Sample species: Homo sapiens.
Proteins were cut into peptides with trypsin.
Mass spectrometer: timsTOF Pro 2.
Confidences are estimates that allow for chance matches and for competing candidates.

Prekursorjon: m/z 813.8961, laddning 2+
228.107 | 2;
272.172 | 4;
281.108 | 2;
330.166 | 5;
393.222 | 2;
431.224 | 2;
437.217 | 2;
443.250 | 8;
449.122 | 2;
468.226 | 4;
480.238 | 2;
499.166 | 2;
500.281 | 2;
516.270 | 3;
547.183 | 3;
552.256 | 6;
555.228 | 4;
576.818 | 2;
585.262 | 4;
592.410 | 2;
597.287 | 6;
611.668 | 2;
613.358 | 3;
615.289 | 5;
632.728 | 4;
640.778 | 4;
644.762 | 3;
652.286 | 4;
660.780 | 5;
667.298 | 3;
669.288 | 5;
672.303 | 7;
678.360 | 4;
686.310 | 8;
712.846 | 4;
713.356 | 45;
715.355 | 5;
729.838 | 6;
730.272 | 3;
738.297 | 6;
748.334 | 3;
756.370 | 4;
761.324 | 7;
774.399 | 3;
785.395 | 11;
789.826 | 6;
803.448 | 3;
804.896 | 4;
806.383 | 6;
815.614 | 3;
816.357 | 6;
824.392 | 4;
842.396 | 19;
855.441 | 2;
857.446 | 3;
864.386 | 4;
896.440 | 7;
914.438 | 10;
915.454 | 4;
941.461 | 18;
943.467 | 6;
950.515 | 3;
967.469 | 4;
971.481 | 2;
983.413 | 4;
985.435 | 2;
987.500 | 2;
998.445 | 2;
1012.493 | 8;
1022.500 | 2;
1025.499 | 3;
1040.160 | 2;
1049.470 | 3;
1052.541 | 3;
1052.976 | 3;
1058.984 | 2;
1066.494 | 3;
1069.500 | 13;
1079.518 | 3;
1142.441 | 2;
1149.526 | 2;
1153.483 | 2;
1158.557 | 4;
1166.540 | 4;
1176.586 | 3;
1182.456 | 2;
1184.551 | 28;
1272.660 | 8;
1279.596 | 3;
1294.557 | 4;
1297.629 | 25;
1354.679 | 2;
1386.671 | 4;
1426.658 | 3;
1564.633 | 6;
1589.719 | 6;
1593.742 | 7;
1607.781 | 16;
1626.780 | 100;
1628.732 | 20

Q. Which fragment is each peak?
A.
y2 +PR 272.172
y7 713.356
y8 +E 842.396
y9 +V 941.461
y10 +A 1012.493
y11 +G 1069.500
y12 +N(deam) 1184.551
y13 +L 1297.629
y14 +E 1426.658
b3 +SLE 330.166
b4 +L 443.250
b6 +N(deam)G 615.289
b8 +AV 785.395
b9 +E 914.438
y8-H2O 824.392
y12-H2O 1166.540
y13-H2O 1279.596
b6-H2O 597.287
b9-H2O 896.440
precursor-H2O²⁺ 804.896
precursor 1626.780

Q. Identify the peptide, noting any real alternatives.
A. SLELN(deam)GAVEPSEGAPR
How sure: 0.98

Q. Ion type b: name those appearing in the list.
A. b3, b4, b6, b8 and b9.